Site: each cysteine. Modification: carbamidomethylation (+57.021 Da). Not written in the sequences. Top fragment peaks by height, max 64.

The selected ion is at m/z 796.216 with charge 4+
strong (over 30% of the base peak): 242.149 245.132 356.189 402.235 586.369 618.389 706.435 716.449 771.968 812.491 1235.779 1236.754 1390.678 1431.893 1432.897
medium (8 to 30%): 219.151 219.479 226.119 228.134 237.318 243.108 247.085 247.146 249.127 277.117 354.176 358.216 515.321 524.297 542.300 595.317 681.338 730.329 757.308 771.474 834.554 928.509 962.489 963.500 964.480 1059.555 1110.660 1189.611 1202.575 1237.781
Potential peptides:
1. IMLTTPQQIQLNQLQPVPVVKPTVLPGTK - probable
Modifications: none
Chemical formula: C145H249N37O40S
Calculated monoisotopic mass: 3180.8308 Da
Bond coverage: 7 of 28
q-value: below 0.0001
Taxon: Mus musculus
Neutral mass: 3180.835 Da
Order not shown by the fragments: I1-M2, T4-Q15, P16-V17, P18-K21, P22-V24, P26-K29
Interpreted peaks: 402.235 is y4+; 515.321 is y5+; 812.491 is y8+; 1235.779 is y12+; 618.389 is y12++; 1431.893 is y14+; 716.449 is y14++; 245.132 is b2+; 358.216 is b3+; 771.474 is y15-H2O++; 771.968 is y15-NH3++; 542.300 is b5-H2O+; 226.119 is int PQ; 228.134 is int LN; 242.149 is int QI; 243.108 is int NQ; 354.176 is int PQQ; 595.317 is int PQQIQ; 1432.897 is y14+ 13C

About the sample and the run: The origin of the sample is Mus musculus. Anti-Anks3 immunoprecipitation with Protein G magnetic beads; SDS-PAGE, 75 kDa band excised, in-gel reduction, alkylation and trypsin digestion; nanoACQUITY C18 nanoLC, Orbitrap HCD MS/MS, label-free quantitation, triplicate injections. Recorded for this sample: strain: Pkd1 flox/flox; Pax8rtTA; TetOCre; material: primary kidney cell culture; extract: anti-Anks3 immunoprecipitate, 75 kDa gel band. Protein digestion was performed with trypsin. Spectrometer: Q Exactive Plus.